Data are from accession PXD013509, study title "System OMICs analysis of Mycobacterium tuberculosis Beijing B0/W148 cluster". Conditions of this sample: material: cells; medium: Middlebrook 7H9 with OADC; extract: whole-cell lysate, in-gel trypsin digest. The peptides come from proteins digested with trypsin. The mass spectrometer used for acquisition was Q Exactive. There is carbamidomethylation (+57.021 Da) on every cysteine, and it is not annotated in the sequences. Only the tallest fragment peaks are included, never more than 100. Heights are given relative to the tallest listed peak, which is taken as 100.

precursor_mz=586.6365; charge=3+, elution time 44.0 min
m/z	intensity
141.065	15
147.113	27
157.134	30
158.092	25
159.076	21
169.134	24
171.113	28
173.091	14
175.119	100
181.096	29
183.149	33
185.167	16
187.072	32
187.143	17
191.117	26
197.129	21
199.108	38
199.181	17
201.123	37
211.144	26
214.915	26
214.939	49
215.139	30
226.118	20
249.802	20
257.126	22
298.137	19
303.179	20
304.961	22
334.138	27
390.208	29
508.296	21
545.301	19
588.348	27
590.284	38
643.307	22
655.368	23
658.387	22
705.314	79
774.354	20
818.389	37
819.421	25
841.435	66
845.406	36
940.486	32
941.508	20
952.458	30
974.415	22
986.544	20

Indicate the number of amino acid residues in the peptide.
15 residues in total.

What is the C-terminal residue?
R = arginine.

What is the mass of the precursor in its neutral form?
From (m/z − 1.00728) × 3 we get 1756.888 Da.

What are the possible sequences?
RHTIFGEVIDAESQR (confidence 99%)

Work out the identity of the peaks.
y1 175.119 | y6 705.314 | b7 841.435 | y5 590.284 | y7 818.389 | b8 940.486 | y3 390.208 | internal FGE 334.138 | y1-NH3 158.092 | b5 655.368 | b4 508.296 | y2 303.179

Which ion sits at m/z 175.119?
Peak at m/z 175.119, assigned y1: the last residue (R), charge 1+.

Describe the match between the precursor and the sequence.
The error is +1.2 ppm, given a calculated m/z of 586.6358.

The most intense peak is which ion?
Peak m/z 175.119 -> y1: the last residue (R), charge 1+.